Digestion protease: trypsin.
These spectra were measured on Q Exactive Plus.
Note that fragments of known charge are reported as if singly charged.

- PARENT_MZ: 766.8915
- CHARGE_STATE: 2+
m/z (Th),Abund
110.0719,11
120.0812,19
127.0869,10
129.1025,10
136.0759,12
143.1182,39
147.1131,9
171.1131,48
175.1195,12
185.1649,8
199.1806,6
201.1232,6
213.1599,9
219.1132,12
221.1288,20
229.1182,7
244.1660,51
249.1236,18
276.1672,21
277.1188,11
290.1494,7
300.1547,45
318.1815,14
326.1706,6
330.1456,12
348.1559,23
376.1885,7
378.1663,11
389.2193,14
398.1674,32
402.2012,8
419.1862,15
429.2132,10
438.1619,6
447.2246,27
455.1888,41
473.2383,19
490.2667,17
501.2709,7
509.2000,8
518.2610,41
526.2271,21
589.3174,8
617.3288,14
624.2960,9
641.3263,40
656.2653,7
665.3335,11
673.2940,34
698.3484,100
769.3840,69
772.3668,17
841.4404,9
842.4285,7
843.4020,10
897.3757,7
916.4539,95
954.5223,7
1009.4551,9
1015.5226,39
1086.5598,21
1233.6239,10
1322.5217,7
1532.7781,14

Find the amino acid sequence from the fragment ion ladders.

Precursor m/z 766.8915 at 2+ works out to 1531.768 Da neutral mass.

The y series goes from the C-terminus, and its starting value is water plus a proton (19.018):
y1 147.1131: +128.0953 = K
y2 244.1660: +97.0529 = P
y4 473.2383: +229.0723 = a gap that fits D + N (order open)
y6 641.3263: +168.0880 = a gap that fits A + P (order open)
y7 698.3484: +57.0221 = G
y8 769.3840: +71.0356 = A
y9 916.4539: +147.0699 = F
y10 1015.5226: +99.0687 = V
y11 1086.5598: +71.0372 = A
y12 1233.6239: +147.0641 = F
Beyond the last y ion, up to the whole peptide (MH+): 299.15 = a gap that fits L/I + W (order open)

The b series is read from the N-terminus and starts from a proton (1.007):
b2 171.1131: +170.1058 = a gap that fits A + V, or G + L/I (order open)
b3 300.1547: +129.0416 = E
b4 447.2246: +147.0699 = F
b5 518.2610: +71.0364 = A
b6 617.3288: +99.0678 = V

These singly charged ions give only part of the sequence: <gap 170.1058>EFAVFAG<gap 168.0880><gap 229.0723>PK.

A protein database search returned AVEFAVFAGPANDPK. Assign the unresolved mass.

170.1058: AV, 170.106 by calculation
168.0880: PA, 168.090 by calculation
229.0723: ND, 229.070 by calculation
Total: 1531.767 Da calculated, 1531.768 Da from the precursor.

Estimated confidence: secure
Fragment annotation: y_7 (698.3484) | y_9 (916.4539) | y_8 (769.3840) | y_2 (244.1660) | b_2 (171.1131) | b_3 (300.1547) | b_5 (518.2610) | y_6 (641.3263) | y_10 (1015.5226) | a_2 (143.1182) | PAND internal (398.1674) | b_4 (447.2246) | EFA internal (348.1559) | y_11 (1086.5598) | y_4 (473.2383) | imm(F) (120.0812) | EF-CO internal (249.1236) | a_5 (490.2667) | prec (1532.7781) | FAV internal (318.1815) | b_6 (617.3288) | AVFA internal (389.2193) | EFA-H2O internal (330.1456) | FA internal (219.1132) | EF internal (277.1188) | y_1-H2O (129.1025) | y_12 (1233.6239) | b_4-H2O (429.2132) | y_1 (147.1131) | y_6-NH3 (624.2960) | VE internal (229.1182) | y_8-H2O++ (376.1885) | VE-CO internal (201.1232)